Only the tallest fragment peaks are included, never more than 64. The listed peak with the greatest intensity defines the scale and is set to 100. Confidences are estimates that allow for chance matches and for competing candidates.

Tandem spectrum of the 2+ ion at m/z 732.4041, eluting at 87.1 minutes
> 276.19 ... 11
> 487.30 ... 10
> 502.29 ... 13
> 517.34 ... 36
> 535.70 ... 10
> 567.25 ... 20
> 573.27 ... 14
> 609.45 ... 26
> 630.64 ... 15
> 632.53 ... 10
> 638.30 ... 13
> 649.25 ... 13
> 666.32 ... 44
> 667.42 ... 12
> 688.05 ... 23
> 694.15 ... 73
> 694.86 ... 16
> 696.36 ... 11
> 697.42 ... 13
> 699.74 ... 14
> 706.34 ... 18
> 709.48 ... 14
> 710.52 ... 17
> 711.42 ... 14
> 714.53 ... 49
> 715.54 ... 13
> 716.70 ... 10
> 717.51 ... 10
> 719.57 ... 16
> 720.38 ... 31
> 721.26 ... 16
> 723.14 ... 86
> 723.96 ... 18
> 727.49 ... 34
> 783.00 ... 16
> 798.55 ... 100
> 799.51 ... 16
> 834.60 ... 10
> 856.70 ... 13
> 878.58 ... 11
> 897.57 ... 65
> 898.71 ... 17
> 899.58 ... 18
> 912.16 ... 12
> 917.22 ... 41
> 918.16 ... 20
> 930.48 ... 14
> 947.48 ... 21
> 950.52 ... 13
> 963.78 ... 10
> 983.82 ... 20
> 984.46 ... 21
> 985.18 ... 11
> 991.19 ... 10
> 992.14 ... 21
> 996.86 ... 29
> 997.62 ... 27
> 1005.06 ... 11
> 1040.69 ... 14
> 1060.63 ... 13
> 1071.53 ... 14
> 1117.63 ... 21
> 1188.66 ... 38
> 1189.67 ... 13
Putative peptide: FQAGYVAPLTQIR (99%)
PTMs: none | Formula: C68H106N18O18 | Calculated mass: 1462.7932 Da | Precursor error: +0.3 ppm | Share of listed intensity explained: 46% | Cleavages seen: 7 of 12 | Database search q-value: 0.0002
What each peak is:
y4: 517.34
y6: 727.49
y7: 798.55
y8: 897.57
y9: 1060.63
y10: 1117.63
y11: 1188.66
b2: 276.19
b5: 567.25
b6: 666.32
b9: 947.48
y6-H2O: 709.48
b6-NH3: 649.25
b7-NH3: 720.38
b9-NH3: 930.48
a6: 638.30
precursor-H2O++: 723.14
b6 M+1: 667.42
b7-NH3 M+1: 721.26
y7 M+1: 799.51
y8 M+1: 898.71
y11 M+1: 1189.67

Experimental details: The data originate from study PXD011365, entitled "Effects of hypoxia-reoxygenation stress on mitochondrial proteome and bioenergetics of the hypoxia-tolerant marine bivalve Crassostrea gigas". The sample was prepared from Magallana gigas. The protein sample was treated with trypsin for digestion. Fragmentation | CID. Low-resolution MS/MS; allow 0.5 m/z on fragment masses.